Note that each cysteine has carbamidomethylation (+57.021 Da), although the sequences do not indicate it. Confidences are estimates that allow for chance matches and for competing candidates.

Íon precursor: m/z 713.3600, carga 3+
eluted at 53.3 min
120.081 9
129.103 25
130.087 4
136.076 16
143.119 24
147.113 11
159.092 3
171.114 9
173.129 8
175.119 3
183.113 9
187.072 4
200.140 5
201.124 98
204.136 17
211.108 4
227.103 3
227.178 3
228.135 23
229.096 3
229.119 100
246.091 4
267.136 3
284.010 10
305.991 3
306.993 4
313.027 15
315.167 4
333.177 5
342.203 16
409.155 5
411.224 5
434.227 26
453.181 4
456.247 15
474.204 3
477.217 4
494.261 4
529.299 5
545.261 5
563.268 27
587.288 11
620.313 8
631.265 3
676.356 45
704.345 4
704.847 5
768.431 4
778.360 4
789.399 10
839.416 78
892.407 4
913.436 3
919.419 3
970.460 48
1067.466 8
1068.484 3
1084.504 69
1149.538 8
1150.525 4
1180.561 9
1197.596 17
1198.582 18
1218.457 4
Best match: VWQLGKDLLNMYIETEGK via the M+1 peak [0.55]; or VWQ[Deamidated]LGKDLLNMYIETEGK [0.30]; or something unlisted [0.15]
The 1 Da shift has two readings: isotope or deamidation.
From protein: Heat shock protein 105 kDa (HSPH1, Q92598)
Protein positions: 603-620
Observed mass: 2137.058 Da (M+1 peak)
Fragment matches (first sequence): 147.11 y1+, 204.14 y2+, 333.18 y3+, 434.23 y4+, 563.27 y5+, 676.36 y6+, 839.42 y7+, 970.46 y8+, 1084.50 y9+, 1197.60 y10+, 129.10 y1-H2O+, 130.09 y1-NH3+, 315.17 y3-H2O+, 545.26 y5-H2O+, 477.22 y8-NH3++, 1067.47 y9-NH3+, 1180.56 y10-NH3+, 704.35 y12-H2O++, 704.85 y12-NH3++, 143.12 int LG-CO, 171.11 int LG, 187.07 int EG, 200.14 int LN-CO, 201.12 int DL-CO, 227.18 int LL, 228.14 int LN, 229.12 int DL, 246.09 int NM, 342.20 int DLL, 409.16 int NMY, 456.25 int DLLN, 136.08 immonium Y, 159.09 immonium W

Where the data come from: organism=Homo sapiens. The spectra were recorded with HCD fragmentation.